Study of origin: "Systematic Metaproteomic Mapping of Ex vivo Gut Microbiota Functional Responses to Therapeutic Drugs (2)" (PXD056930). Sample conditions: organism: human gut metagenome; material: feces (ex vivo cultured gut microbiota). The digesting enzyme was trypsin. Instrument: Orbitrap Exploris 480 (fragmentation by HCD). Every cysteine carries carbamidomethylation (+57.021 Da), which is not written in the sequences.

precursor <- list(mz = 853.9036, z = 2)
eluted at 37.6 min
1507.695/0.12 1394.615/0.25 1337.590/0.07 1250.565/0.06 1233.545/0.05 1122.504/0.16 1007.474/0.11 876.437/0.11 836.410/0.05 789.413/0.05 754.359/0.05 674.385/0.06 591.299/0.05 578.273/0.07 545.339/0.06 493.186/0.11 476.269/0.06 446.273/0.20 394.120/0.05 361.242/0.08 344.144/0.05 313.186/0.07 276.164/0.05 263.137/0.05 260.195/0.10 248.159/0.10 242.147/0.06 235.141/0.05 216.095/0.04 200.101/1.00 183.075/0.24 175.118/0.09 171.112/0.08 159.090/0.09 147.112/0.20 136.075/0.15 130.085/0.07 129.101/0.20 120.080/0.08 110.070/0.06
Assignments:
| m/z | ion |
|---|---|
| 129.101 | y1-H2O |
| 130.085 | y1-NH3 |
| 147.112 | y1 |
| 159.090 | imm. W |
| 171.112 | int. IG |
| 183.075 | b2-NH3 |
| 200.101 | b2 |
| 216.095 | int. SQ |
| 242.147 | int. QI |
| 260.195 | y2 |
| 313.186 | b3 |
| 344.144 | int. DEV |
| 446.273 | y3 |
| 545.339 | y4 |
| 674.385 | y5 |
| 754.359 | y13++ |
| 789.413 | y6 |
| 876.437 | y7 |
| 1007.474 | y8 |
| 1122.504 | y9 |
| 1233.545 | y10-NH3 |
| 1250.565 | y10 |
| 1337.590 | y11 |
| 1394.615 | y12 |
| 1507.695 | y13 |
Best match: AQIGSQDMSDEVWLK
ID confidence: high, 99%
Formula: C73H115N19O26S
Calculated mass: 1705.7981 Da
Intensity explained: 76%
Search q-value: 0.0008
Termini: one end was not made by the enzyme